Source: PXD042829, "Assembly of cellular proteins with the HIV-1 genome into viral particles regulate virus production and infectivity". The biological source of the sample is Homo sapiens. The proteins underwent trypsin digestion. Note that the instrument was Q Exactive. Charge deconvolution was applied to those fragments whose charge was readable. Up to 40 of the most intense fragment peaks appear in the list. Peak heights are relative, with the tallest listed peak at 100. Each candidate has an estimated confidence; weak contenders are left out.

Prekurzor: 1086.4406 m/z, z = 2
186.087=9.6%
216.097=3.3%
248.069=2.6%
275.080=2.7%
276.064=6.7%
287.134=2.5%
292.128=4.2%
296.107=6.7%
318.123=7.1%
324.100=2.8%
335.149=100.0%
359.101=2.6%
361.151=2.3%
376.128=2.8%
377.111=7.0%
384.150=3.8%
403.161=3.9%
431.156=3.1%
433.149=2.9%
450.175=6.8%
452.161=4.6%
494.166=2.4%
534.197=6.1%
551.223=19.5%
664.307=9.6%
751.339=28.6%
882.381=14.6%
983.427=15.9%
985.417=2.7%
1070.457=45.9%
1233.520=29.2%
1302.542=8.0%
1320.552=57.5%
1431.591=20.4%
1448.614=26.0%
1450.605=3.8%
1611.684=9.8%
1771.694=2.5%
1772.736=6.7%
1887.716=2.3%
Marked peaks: 335.149 is y2 | 450.175 is y3 | 551.223 is y4 | 664.307 is y5 | 751.339 is y6 | 882.381 is y7 | 983.427 is y8 | 1070.457 is y9 | 1233.520 is y10 | 1320.552 is y11 | 1448.614 is y12 | 1611.684 is y13 | 1771.694 is y14 | 186.087 is b2 | 287.134 is b3 | 318.123 is y2-NH3 | 433.149 is y3-NH3 | 534.197 is y4-NH3 | 1302.542 is y11-H2O | 1431.591 is y12-NH3 | 384.150 is b4-NH3 | 216.097 is int(TN) | 248.069 is int(DC(cam)-CO) | 275.080 is int(NC(cam)) | 276.064 is int(DC(cam)) | 292.128 is int(YQ) | 296.107 is int(C(cam)Y-CO) | 324.100 is int(C(cam)Y) | 359.101 is int(TDC(cam)-H2O) | 376.128 is int(TNC(cam)) | 377.111 is int(TDC(cam)) | 452.161 is int(C(cam)YQ)
Plausible peptides: {"GQTNC(cam)YQSYSTMSITDC(cam)R": 0.99}
Modified residues: carbamidomethylation on C5 and carbamidomethylation on C17
Chemical formula: C86H134N26O34S3
Calculated mass: 2170.8718 Da
Precursor mass error: -2.4 ppm
Explained intensity: 95%
Backbone bonds with an ion: 15 of 17
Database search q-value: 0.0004
Measured neutral mass: 2170.867 Da
Specificity: one end was not made by the enzyme